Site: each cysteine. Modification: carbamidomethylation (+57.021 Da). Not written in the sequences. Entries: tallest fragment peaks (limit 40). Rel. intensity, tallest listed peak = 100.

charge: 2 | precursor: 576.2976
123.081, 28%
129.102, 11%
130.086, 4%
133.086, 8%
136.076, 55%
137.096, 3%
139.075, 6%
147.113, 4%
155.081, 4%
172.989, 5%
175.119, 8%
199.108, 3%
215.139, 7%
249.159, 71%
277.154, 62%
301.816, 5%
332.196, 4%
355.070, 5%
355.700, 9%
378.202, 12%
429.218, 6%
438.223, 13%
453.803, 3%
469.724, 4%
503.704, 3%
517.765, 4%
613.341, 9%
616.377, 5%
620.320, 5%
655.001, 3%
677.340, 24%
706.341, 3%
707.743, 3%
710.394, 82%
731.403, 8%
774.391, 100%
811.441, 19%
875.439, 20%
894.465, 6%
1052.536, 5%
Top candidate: YLTPGGLQM[Oxidation]R
Match confidence: very strong
Could also be: nothing close
Mods: oxidation on M9; Calculated mass: 1150.5805 Da; Bonds covered: 5 of 9; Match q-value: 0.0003; Protein match: Phycobiliprotein ApcE (apcE, Q55544); Position in protein: 659-668; Species: Synechocystis sp.; Measured neutral mass: 1150.581 Da; Order taken from the database: Y1-L2, G6-M9
Peak identities: {"imm(Y)": 136.076, "internal-PG": 155.081, "y1": 175.119, "internal-TP": 199.108, "internal-LT": 215.139, "a2": 249.159, "b2": 277.154, "b3": 378.202, "y8-18^2": 429.218, "y8^2": 438.223, "y6-64": 613.341, "y5": 620.320, "y6": 677.340, "y7-64": 710.394, "y7": 774.391, "y8-64": 811.441, "y8": 875.439}

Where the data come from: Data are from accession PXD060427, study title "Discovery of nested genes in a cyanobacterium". The sample comes from Synechocystis sp. PCC 6803. Experimental condition: strain: PCC 6803; material: cells; genotype: wild type with plasmid pVZ322S expressing Slr1079-3xFLAG; treatment: bait: Slr1079-3xFLAG; time: 24 h after rhamnose induction; medium: CD medium (high-density cultivation); extract: anti-FLAG co-immunoprecipitation eluate. Digestion protease: trypsin. The mass spectrometer was Q Exactive HF. Multiply charged fragments may be listed at their singly charged m/z, since the data were charge-deconvoluted.